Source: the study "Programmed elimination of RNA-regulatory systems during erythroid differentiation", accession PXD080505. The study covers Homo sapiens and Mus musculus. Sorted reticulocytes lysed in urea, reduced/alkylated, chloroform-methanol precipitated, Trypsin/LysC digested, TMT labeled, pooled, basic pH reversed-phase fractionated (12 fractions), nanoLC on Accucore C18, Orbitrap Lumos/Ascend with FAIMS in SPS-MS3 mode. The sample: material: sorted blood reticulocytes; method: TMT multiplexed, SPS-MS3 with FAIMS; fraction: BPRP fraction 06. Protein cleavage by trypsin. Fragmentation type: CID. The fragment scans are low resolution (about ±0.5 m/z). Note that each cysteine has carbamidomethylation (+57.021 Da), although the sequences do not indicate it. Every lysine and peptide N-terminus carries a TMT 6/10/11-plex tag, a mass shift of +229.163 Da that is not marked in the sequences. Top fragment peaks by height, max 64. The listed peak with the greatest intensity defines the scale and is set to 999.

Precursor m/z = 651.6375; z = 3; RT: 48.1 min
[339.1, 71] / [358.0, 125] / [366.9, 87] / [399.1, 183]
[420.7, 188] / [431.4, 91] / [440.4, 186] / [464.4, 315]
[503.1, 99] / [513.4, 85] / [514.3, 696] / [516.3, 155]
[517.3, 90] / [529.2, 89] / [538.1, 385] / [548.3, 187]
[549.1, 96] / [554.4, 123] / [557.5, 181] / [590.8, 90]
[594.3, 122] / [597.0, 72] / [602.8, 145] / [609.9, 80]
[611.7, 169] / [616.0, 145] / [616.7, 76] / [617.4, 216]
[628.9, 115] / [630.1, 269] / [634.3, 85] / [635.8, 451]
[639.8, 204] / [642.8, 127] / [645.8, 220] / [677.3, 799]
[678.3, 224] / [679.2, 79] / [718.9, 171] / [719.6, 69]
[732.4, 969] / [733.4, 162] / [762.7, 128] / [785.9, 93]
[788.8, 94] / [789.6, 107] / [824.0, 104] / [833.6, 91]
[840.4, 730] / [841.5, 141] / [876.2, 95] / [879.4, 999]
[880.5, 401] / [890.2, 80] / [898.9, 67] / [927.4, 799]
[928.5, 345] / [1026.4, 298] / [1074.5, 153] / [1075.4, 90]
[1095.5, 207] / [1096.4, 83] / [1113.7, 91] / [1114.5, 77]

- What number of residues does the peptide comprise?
  Length: 14 residues.

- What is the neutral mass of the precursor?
  1951.891 Da, obtained as 3 × (m/z − 1.00728).

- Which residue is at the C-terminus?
  Arginine (R).

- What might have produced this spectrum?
  QSATDFFSYYDSHR 0.99

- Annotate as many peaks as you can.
  339.1: y5^2, 399.1: y3, 464.4: y7^2, 514.3: y4, 516.3: b3, 538.1: y8^2, 557.5: b8^2, 611.7: y9^2, 617.4: b4, 645.8: parent-H2O^3, 677.3: y5, 678.3: y5+i, 732.4: b5, 733.4: b5+i, 840.4: y6, 841.5: y6+i, 879.4: b6, 880.5: b6+i, 890.2: b13^2, 927.4: y7, 928.5: y7+i, 1026.4: b7, 1074.5: y8, 1075.4: y8+i, 1113.7: b8, 1114.5: b8+i

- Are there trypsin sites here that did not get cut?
  None.

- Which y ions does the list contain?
  y3, y4, y5, y6, y7, y8 and y9.

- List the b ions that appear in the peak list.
  b3, b4, b5, b6, b7, b8 and b13.